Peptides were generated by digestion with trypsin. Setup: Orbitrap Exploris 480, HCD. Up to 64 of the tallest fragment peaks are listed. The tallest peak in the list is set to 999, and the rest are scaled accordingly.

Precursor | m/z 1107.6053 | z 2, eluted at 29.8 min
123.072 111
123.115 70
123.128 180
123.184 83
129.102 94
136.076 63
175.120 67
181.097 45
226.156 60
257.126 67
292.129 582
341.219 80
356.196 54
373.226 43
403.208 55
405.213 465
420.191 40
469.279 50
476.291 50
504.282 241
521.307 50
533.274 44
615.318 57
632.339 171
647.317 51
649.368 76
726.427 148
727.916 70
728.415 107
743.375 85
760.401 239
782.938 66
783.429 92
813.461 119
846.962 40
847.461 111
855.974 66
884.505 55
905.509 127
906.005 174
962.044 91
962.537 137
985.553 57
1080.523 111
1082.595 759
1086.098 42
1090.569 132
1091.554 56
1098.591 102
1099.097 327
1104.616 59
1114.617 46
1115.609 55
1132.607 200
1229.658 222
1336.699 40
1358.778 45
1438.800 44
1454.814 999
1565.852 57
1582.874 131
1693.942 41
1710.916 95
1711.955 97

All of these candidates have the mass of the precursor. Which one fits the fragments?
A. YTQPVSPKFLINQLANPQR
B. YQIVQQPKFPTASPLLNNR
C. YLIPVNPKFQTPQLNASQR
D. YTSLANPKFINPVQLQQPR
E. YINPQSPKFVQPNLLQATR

B, that is, YQIVQQPKFPTASPLLNNR. b and y ions matched in the spectrum: 2 for A, 21 for B, 1 for C, 2 for D and 1 for E.

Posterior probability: 99%
Fragment matches:
* 136.08 = Y immonium
* 175.12 = y1
* 226.16 = internal-PK
* 257.13 = internal-QQ
* 292.13 = b2
* 341.22 = internal-QIV
* 356.20 = internal-VQQ
* 373.23 = internal-PKF
* 403.21 = y3
* 405.21 = b3
* 469.28 = internal-QIVQ
* 476.29 = a4
* 504.28 = b4
* 615.32 = b5-NH3
* 632.34 = b5
* 726.43 = y6
* 727.92 = y13++
* 728.42 = y13++ M+1
* 743.38 = b6-NH3
* 760.40 = b6
* 782.94 = y14-H2O++
* 783.43 = y14-NH3++
* 813.46 = y7
* 846.96 = y15-H2O++
* 847.46 = y15-NH3++
* 855.97 = y15++
* 884.51 = y8
* 905.51 = y16++
* 906.01 = y16++ M+1
* 962.04 = y17++
* 962.54 = y17++ M+1
* 985.55 = b8
* 1082.60 = y10
* 1098.59 = p-H2O++
* 1099.10 = p-NH3++
* 1104.62 = a9
* 1114.62 = b9-H2O
* 1115.61 = b9-NH3
* 1132.61 = b9
* 1229.66 = b10
* 1454.81 = y13
* 1565.85 = y14-NH3
* 1582.87 = y14
* 1710.92 = y15